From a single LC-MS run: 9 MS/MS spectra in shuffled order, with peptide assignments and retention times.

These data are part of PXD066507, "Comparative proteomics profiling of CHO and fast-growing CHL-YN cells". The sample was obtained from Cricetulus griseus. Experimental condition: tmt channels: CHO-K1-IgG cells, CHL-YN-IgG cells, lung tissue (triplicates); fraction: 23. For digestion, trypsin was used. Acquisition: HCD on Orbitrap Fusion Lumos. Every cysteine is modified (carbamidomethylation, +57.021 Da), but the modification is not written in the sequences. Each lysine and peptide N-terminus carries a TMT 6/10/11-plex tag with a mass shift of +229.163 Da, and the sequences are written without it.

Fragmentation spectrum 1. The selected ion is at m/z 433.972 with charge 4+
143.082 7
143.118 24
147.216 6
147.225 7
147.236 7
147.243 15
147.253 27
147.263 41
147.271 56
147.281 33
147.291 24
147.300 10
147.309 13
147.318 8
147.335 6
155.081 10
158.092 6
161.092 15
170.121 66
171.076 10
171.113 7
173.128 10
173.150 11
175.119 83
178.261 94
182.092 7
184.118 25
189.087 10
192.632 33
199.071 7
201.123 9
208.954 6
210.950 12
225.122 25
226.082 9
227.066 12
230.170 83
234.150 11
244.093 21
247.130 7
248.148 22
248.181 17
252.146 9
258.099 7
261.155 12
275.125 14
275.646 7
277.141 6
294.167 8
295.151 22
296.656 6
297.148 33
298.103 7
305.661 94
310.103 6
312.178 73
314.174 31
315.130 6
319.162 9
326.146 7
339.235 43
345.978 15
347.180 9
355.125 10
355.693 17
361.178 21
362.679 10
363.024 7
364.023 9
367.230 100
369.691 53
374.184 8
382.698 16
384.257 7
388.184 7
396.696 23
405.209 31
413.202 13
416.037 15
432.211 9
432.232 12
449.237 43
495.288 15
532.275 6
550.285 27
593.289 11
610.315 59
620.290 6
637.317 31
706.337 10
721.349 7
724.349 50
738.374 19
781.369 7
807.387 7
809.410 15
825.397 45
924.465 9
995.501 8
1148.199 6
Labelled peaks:
175.119	y1
312.178	y2
449.237	y3
225.122	y3^2
550.285	y4
275.646	y4^2
637.317	y5
319.162	y5^2
724.349	y6
362.679	y6^2
825.397	y7
413.202	y7^2
924.465	y8
995.501	y9
367.230	b1
184.118	b1^2
495.288	b2
248.148	b2^2
610.315	b3
305.661	b3^2
738.374	b4
369.691	b4^2
809.410	b5
405.209	b5^2
158.092	y1-NH3
294.167	y2-H2O
295.151	y2-NH3
432.211	y3-NH3
532.275	y4-H2O
620.290	y5-NH3
706.337	y6-H2O
807.387	y7-H2O
593.289	b3-NH3
296.656	b3-H2O^2
297.148	b3-NH3^2
721.349	b4-NH3
361.178	b4-NH3^2
396.696	b5-NH3^2
339.235	a1
143.118	int AV-CO
161.092	int TS-CO
171.076	int TS-H2O
171.113	int AV
173.128	int VT-CO
189.087	int TS
201.123	int VT
244.093	int QD
247.130	int HH-CO
275.125	int HH
315.130	int DQA
326.146	int STH
230.170	cleaved tag
Best hit: HQDQAVTSSTHHR (almost certain, 99%)
RT: 9.3 min

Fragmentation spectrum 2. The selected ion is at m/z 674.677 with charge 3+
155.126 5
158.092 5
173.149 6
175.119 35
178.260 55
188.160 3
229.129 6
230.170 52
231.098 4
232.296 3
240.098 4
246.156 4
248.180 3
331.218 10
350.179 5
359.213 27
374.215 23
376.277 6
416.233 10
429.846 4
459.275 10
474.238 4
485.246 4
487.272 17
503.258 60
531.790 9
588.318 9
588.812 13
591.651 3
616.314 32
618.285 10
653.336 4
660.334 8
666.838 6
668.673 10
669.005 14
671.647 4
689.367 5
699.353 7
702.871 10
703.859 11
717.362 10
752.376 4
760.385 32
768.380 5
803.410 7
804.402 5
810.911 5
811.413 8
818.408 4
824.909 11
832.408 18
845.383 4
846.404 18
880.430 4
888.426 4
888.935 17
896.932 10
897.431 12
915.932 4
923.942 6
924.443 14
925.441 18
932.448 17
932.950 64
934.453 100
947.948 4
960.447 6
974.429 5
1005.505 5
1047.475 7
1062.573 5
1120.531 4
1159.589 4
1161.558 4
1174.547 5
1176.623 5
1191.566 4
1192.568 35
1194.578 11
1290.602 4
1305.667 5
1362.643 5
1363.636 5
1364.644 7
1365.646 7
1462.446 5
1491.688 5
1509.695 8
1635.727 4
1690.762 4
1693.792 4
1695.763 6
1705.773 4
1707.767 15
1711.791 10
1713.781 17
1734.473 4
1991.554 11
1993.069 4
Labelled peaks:
175.119	y1
246.156	y2
374.215	y3
503.258	y4
618.285	y5
1062.573	y7
531.790	y7^2
1176.623	y8
588.812	y8^2
1305.667	y9
653.336	y9^2
703.859	y10^2
768.380	y11^2
832.408	y13^2
359.213	b1
416.233	b2
487.272	b3
616.314	b4
717.362	b5
846.404	b6
960.447	b7
1047.475	b8
702.871	b9^2
760.385	b10^2
824.909	b11^2
888.935	b12^2
158.092	y1-NH3
229.129	y2-NH3
485.246	y4-H2O
1159.589	y8-NH3
699.353	b5-H2O
880.430	b12-NH3^2
331.218	a1
459.275	a3
588.318	a4
689.367	a5
818.408	a6
932.448	a7
668.673	prec-H2O^3
669.005	prec-NH3^3
231.098	int ET
230.170	cleaved tag
Best hit: EGAETENSKDEQAR (almost certain, 99%)
RT: 21.7 min

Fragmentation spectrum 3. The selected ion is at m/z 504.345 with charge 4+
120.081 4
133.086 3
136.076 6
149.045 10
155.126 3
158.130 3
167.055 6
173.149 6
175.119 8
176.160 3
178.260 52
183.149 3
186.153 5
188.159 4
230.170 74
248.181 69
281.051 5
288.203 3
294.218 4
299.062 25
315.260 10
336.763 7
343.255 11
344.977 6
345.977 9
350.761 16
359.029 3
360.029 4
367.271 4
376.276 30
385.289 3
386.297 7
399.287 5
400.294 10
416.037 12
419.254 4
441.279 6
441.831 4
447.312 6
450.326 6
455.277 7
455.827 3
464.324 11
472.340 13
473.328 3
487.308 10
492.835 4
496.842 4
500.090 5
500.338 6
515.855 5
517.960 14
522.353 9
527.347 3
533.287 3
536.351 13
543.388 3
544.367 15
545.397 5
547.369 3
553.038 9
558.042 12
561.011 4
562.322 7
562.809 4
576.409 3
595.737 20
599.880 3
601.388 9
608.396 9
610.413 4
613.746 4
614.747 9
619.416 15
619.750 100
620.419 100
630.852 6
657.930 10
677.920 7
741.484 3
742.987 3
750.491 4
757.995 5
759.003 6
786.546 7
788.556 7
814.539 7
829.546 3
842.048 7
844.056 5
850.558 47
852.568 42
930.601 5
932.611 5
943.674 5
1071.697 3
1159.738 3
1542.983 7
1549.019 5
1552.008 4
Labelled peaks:
376.276	y1
367.271	y2^2
943.674	y4
472.340	y4^2
515.855	y5^2
544.367	y6^2
608.396	y7^2
657.930	y8^2
558.042	y9^3
343.255	b1
350.761	b2^2
400.294	b3^2
464.324	b4^2
492.835	b5^2
1071.697	b6
536.351	b6^2
599.880	y7-NH3^2
527.347	b6-H2O^2
315.260	a1
500.090	prec-NH3^4
230.170	cleaved tag
500.338	prec-NH3^4 M+1
Best hit: IKVQGSPLKK (almost certain, 99%)
RT: 44.8 min

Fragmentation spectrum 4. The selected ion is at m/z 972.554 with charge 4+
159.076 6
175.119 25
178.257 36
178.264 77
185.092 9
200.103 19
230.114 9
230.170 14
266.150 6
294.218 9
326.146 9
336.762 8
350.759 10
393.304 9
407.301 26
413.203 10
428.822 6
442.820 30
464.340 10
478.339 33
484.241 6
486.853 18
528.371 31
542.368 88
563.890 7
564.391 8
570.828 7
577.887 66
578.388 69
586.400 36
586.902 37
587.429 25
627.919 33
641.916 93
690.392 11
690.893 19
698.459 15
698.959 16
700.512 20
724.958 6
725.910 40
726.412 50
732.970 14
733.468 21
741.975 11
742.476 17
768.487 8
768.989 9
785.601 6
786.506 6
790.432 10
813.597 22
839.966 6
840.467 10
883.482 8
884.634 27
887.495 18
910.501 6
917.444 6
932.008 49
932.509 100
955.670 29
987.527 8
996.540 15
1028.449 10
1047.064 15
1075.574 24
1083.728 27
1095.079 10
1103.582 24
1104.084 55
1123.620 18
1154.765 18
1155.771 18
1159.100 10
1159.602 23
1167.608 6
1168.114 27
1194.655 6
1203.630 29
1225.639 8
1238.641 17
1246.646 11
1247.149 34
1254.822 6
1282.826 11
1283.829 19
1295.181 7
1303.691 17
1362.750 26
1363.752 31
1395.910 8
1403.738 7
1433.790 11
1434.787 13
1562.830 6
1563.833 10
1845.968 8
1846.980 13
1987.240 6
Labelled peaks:
175.119	y1
887.495	y8
570.828	y10^2
690.392	y13^2
725.910	y14^2
839.966	y16^2
883.482	y17^2
932.008	y18^2
1103.582	y22^2
1167.608	y23^2
1246.646	y25^2
587.429	b1
294.218	b1^2
700.512	b2
350.759	b2^2
813.597	b3
407.301	b3^2
884.634	b4
442.820	b4^2
955.670	b5
478.339	b5^2
1083.728	b6
542.368	b6^2
1154.765	b7
577.887	b7^2
1282.826	b8
641.916	b8^2
1395.910	b9
698.459	b9^2
741.975	b10^2
1123.620	y10-NH3
1194.655	y11-NH3
1362.750	y13-NH3
1433.790	y14-NH3
1562.830	y15-NH3
1845.968	y18-NH3
987.527	y19-NH3^2
1095.079	y22-NH3^2
1159.100	y23-NH3^2
732.970	b10-H2O^2
733.468	b10-NH3^2
768.487	b11-H2O^2
785.601	a3
159.076	int SA
185.092	int PS
200.103	int AQ
230.114	int TQ
413.203	int PSVE
484.241	int PSVEA
230.170	cleaved tag
578.388	b7^2 M+1
690.893	y13^2 M+1
698.959	b9^2 M+1
726.412	y14^2 M+1
742.476	b10^2 M+1
768.989	b11-H2O^2 M+1
840.467	y16^2 M+1
932.509	y18^2 M+1
1104.084	y22^2 M+1
1155.771	b7 M+1
1159.602	y23-NH3^2 M+1
1363.752	y13-NH3 M+1
1434.787	y14-NH3 M+1
1563.833	y15-NH3 M+1
1846.980	y18-NH3 M+1
Best hit: KILAAQAQLSAQGGTQPSVEAPAAPRPTATQLTR (almost certain, 99%)
RT: 52.5 min

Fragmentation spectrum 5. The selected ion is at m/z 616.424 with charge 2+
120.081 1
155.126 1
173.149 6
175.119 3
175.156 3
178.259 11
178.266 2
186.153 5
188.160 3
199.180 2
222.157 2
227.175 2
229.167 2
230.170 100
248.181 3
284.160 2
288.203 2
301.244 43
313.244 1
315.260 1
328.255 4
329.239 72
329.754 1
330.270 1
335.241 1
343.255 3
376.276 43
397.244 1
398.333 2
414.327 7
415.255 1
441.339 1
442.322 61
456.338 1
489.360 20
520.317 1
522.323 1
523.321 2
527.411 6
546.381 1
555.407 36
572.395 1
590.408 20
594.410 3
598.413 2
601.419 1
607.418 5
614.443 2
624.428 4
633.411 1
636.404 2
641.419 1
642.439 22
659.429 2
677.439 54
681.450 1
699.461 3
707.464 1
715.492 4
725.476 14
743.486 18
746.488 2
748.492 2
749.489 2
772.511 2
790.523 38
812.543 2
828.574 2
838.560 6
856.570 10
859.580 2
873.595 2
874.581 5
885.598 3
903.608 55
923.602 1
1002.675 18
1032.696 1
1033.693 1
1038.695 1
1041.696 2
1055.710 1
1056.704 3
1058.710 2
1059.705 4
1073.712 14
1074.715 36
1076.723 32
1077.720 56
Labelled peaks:
376.276	y1
489.360	y2
590.408	y3
677.439	y4
790.523	y5
903.608	y6
329.239	b1
442.322	b2
555.407	b3
642.439	b4
743.486	b5
856.570	b6
572.395	y3-H2O
659.429	y4-H2O
772.511	y5-H2O
885.598	y6-H2O
624.428	b4-H2O
725.476	b5-H2O
838.560	b6-H2O
301.244	a1
414.327	a2
527.411	a3
614.443	a4
715.492	a5
828.574	a6
607.418	prec-H2O^2
199.180	int LL-CO
227.175	int LL
415.255	int LLST
230.170	cleaved tag
Best hit: VLLSTLK (almost certain, 99%)
RT: 62.8 min

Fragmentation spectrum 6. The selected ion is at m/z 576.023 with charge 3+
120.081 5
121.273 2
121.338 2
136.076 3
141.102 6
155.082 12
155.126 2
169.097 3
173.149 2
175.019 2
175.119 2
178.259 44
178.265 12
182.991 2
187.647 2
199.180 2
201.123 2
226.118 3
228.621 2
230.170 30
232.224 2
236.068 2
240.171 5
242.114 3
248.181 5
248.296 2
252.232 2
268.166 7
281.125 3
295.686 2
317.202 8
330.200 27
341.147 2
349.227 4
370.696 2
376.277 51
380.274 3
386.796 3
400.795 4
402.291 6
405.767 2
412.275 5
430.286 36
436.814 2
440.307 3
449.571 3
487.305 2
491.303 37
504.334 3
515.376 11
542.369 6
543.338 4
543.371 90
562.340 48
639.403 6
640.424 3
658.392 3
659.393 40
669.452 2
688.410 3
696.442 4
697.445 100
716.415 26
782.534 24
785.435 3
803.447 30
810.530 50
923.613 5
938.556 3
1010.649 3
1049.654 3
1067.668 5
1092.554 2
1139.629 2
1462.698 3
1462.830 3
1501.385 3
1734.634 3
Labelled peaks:
376.277	y1
491.303	y2
562.340	y3
659.393	y4
330.200	y4^2
716.415	y5
803.447	y6
317.202	b1
430.286	b2
543.371	b3
640.424	b4
697.445	b5
810.530	b6
923.613	b7
1010.649	b8
1067.668	b9
785.435	y6-H2O
412.275	b2-H2O
1049.654	b9-H2O
402.291	a2
515.376	a3
669.452	a5
782.534	a6
141.102	int PA-CO
155.082	int PG
169.097	int PA
201.123	int LS
226.118	int GPA
242.114	int SGP
268.166	int LPG
341.147	int GPAD
230.170	cleaved tag
Best hit: SLLPGLLSGPADK (almost certain, 99%)
RT: 69.1 min

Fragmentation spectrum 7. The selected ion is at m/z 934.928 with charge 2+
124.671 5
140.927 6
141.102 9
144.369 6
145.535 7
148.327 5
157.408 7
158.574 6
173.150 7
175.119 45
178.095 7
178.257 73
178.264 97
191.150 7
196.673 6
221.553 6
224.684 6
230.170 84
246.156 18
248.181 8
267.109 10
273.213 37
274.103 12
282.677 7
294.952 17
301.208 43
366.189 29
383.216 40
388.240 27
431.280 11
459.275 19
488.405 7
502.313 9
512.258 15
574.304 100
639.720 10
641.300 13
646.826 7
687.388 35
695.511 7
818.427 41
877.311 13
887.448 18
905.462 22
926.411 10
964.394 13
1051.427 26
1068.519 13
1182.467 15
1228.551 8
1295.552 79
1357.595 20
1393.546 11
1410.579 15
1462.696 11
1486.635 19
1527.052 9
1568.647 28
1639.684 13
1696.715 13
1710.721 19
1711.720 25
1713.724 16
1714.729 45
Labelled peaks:
175.119	y1
246.156	y2
383.216	y3
512.258	y4
641.300	y5
964.394	y7
1051.427	y8
1182.467	y9
1295.552	y10
1410.579	y11
1568.647	y13
301.208	b1
388.240	b2
459.275	b3
574.304	b4
687.388	b5
818.427	b6
905.462	b7
1068.519	b8
1228.551	b9
1357.595	b10
1486.635	b11
366.189	y3-NH3
1393.546	y11-NH3
887.448	b7-H2O
273.213	a1
431.280	a3
926.411	prec-NH3^2
267.109	int EH
274.103	int SAD
230.170	cleaved tag
Best hit: ASADLMSYCEEHAR (almost certain, 99%)
RT: 46.3 min

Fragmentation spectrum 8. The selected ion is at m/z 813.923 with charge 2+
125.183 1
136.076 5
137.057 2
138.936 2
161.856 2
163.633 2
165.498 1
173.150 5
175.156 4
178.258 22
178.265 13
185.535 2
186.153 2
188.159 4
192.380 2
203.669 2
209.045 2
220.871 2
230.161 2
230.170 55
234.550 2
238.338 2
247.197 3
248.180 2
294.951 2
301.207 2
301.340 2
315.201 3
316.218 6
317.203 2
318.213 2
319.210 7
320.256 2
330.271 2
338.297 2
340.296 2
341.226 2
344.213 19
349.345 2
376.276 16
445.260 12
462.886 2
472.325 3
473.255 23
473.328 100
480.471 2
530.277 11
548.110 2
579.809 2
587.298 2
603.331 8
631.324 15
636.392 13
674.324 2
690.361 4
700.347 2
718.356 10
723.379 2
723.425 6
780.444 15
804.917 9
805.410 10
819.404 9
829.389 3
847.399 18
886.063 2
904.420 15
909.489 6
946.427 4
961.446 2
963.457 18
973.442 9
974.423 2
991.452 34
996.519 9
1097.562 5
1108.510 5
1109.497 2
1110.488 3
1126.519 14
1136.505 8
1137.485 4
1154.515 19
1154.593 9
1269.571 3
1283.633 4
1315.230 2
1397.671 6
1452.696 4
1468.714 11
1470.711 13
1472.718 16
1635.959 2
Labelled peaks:
376.276	y1
473.328	y2
636.392	y3
723.425	y4
780.444	y5
909.489	y6
996.519	y7
1097.562	y8
1154.593	y9
1283.633	y10
344.213	b1
473.255	b2
530.277	b3
631.324	b4
718.356	b5
847.399	b6
904.420	b7
991.452	b8
1154.515	b9
700.347	b5-H2O
829.389	b6-H2O
973.442	b8-H2O
974.423	b8-NH3
1136.505	b9-H2O
1137.485	b9-NH3
316.218	a1
445.260	a2
603.331	a4
690.361	a5
819.404	a6
963.457	a8
1126.519	a9
804.917	prec-H2O^2
805.410	prec-NH3^2
136.076	immonium Y
230.170	cleaved tag
Best hit: NEGTSEGSYPK (almost certain, 99%)
RT: 32.2 min

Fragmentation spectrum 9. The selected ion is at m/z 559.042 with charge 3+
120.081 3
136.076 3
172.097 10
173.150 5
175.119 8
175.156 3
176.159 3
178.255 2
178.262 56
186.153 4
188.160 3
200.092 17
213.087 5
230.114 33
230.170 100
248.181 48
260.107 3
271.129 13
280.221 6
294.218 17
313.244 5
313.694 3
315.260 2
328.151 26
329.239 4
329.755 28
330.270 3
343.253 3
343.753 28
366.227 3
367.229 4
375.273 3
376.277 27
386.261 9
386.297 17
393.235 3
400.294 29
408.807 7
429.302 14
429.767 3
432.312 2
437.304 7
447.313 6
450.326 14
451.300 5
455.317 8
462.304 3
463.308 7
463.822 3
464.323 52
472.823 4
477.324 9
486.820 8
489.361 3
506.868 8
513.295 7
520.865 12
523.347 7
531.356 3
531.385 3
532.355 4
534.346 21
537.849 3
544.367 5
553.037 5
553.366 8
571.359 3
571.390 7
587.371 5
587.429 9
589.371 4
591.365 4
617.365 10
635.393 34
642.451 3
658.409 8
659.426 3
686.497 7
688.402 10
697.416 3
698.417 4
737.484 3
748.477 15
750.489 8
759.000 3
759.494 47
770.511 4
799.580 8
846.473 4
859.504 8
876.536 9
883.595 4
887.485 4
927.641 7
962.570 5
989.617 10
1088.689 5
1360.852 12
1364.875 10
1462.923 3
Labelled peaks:
376.277	y1
477.324	y2
534.346	y3
635.393	y4
748.477	y5
876.536	y6
989.617	y7
1088.689	y8
587.429	b1
294.218	b1^2
686.497	b2
343.753	b2^2
799.580	b3
400.294	b3^2
927.641	b4
464.323	b4^2
520.865	b5^2
571.390	b6^2
366.227	y5-NH3^2
859.504	y6-NH3
429.767	y6-H2O^2
455.317	b4-H2O^2
553.037	prec-H2O^3
553.366	prec-NH3^3
230.170	cleaved tag
Best hit: KVIQLTGTK (almost certain, 99%)
RT: 48.2 min